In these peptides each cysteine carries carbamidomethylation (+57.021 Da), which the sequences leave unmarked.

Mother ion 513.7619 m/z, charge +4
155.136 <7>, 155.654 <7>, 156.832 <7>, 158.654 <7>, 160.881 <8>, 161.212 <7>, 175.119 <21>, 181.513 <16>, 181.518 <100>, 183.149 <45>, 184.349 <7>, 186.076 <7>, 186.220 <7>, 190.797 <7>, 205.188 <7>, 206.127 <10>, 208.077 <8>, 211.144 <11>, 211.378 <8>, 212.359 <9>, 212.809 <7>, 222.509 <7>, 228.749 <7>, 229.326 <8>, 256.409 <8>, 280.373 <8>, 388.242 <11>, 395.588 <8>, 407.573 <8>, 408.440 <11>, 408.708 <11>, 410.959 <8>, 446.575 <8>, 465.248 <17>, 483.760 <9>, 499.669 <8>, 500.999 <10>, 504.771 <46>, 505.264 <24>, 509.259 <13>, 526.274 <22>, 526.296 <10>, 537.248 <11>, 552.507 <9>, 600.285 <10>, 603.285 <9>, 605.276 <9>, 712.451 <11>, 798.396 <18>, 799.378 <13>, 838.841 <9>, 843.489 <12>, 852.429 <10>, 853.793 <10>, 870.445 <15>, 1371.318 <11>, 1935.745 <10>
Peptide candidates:
  RPVVIFMHATGEGMDHVR: 0.90
Modified residues: none | Theoretical neutral mass: 2051.0193 Da | Matched intensity: 15% | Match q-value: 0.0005 | Protein match: Peptidase S9 prolyl oligopeptidase catalytic domain-containing protein (CHLRE_16g676500v5, A0A2K3CVC6) | Residues: 179-196 | Taxon: Chlamydomonas reinhardtii | Observed mass: 2051.018 Da | Stretches of unproven order: R1-F6, H8-A9, T10-M14, H16-V17
Peak labels: {"y1": 175.119, "y3++": 206.127, "precursor-H2O++++": 509.259, "y4": 526.274, "b9++": 526.296, "y11++": 605.276, "b6": 712.451, "b7": 843.489}

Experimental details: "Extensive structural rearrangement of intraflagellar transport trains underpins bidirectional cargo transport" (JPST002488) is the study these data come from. The sample originates from Chlamydomonas reinhardtii. Experimental condition: strain: CC-4422 (dhc1b-3, mt+); genotype: dhc1b-3 temperature-sensitive dynein-2 heavy chain mutant; material: cilia; treatment: 34 °C for 10 hours, in situ DSSO cross-linking; medium: Tris-acetate-phosphate (TAP); extract: DSSO cross-linked peptides, size exclusion chromatography fraction; fraction: SEC C4. The peptides come from proteins digested with trypsin. The instrument in this experiment was Orbitrap Eclipse.